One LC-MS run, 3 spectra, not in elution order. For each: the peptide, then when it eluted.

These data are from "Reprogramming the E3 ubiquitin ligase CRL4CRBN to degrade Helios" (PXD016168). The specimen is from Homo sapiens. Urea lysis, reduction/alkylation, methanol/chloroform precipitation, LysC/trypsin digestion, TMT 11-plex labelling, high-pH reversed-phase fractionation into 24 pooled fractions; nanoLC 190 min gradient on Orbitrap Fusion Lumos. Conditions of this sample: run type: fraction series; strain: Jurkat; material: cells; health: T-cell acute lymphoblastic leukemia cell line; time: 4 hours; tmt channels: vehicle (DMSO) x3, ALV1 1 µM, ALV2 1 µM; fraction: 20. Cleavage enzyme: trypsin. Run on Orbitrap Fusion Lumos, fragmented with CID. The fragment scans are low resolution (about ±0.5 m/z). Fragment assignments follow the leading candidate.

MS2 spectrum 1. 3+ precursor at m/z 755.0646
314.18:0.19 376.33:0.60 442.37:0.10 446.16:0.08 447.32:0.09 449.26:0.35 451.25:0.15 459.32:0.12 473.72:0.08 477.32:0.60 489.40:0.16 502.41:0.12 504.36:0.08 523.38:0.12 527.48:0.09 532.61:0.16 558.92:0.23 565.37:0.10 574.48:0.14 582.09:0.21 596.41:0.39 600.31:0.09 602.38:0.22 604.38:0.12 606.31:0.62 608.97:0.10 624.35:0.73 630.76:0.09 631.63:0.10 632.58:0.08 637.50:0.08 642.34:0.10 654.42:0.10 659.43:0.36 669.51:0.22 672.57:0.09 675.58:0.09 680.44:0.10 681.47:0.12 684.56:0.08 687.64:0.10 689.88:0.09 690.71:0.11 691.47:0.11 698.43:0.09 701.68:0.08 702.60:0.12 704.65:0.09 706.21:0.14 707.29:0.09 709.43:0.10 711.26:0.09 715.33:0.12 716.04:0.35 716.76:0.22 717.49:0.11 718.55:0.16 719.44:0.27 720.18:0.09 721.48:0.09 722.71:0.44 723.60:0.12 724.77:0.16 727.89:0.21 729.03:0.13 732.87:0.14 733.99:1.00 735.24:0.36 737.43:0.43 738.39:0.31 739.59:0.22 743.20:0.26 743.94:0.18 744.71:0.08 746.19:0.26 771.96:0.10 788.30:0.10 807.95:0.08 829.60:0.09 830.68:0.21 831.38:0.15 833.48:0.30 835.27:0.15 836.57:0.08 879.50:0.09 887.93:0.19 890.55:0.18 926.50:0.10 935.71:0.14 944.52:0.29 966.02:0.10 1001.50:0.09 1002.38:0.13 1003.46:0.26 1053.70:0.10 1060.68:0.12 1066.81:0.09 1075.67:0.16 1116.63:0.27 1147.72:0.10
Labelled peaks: 376.33 = y1 | 446.16 = b6^2 | 459.32 = b2 | 473.72 = y6^2 | 489.40 = y2 | 558.92 = b8^2 | 574.48 = y9^2 | 602.38 = b9^2 | 604.38 = y3 | 659.43 = b11^2 | 687.64 = y11^2 | 716.04 = b12^2 | 718.55 = y4 | 833.48 = y5 | 887.93 = b15^2 | 944.52 = b16^2 | 1003.46 = b7 | 1060.68 = y8 | 1116.63 = b8 | 1147.72 = y9
First choice: (+229.16)-NDTSDQIISGGIDNDIK(+229.16), probability 99%
RT: 109.3 min

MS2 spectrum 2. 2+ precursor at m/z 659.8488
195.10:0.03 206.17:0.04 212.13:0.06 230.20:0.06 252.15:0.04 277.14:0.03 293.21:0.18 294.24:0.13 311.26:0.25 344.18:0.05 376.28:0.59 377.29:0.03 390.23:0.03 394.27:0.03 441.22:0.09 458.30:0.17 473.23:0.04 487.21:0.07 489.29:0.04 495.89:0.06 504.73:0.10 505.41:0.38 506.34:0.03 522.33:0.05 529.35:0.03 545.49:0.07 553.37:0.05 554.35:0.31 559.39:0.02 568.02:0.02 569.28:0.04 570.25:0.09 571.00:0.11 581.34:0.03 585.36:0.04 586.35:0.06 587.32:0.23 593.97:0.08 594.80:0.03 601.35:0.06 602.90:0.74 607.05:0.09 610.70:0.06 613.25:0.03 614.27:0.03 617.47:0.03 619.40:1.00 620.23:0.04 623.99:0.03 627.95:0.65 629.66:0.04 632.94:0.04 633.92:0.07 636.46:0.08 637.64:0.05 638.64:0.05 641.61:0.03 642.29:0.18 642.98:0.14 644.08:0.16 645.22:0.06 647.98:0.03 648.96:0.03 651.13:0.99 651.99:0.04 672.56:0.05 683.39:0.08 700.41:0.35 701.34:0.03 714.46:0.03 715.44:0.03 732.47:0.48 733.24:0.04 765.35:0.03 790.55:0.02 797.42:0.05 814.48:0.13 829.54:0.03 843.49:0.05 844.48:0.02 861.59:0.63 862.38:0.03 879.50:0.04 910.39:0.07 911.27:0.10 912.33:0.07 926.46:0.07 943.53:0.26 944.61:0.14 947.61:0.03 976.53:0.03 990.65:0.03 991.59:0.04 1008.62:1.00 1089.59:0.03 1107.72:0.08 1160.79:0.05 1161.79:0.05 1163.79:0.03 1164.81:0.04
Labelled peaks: 195.10 = b2-17 | 212.13 = b2 | 293.21 = b3-18 | 311.26 = b3 | 376.28 = y1 | 377.29 = y1+i | 441.22 = b4-17 | 458.30 = b4 | 504.73 = y6^2 | 505.41 = y2 | 506.34 = y2+i | 554.35 = y7^2 | 569.28 = b5-18 | 570.25 = b5-17 | 587.32 = b5 | 593.97 = y8-18^2 | 602.90 = y8^2 | 619.40 = y3 | 620.23 = y3+i | 651.13 = prec-18^2 | 683.39 = b6-17 | 700.41 = b6 | 701.34 = b6+i | 732.47 = y4 | 797.42 = b7-17 | 814.48 = b7 | 861.59 = y5 | 926.46 = b8-17 | 943.53 = b8 | 944.61 = b8+i | 990.65 = y6-18 | 991.59 = y6-17 | 1008.62 = y6 | 1107.72 = y7
First choice: NPVM(+15.99)ELNEK(+229.16), probability 99%
RT: 34.1 min

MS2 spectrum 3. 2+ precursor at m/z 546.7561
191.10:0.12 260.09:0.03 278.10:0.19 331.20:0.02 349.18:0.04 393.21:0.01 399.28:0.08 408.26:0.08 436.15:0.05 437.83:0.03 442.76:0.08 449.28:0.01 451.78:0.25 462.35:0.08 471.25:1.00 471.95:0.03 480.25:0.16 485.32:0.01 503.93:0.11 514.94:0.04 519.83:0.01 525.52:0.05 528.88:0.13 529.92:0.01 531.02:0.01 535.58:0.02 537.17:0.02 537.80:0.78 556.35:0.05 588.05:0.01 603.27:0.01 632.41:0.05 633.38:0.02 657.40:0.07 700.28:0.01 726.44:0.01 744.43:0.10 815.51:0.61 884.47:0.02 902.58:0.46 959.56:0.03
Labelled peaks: 191.10 = y2 | 260.09 = y3-18 | 278.10 = y3 | 331.20 = y4-18 | 349.18 = y4 | 436.15 = y5 | 537.17 = y6 | 537.80 = prec-18^2 | 556.35 = b2 | 657.40 = b3 | 726.44 = b4-18 | 744.43 = b4 | 815.51 = b5 | 884.47 = b6-18 | 902.58 = b6 | 959.56 = b7
First choice: (+229.16)-YYTSASGD, probability 99%
RT: 28.7 min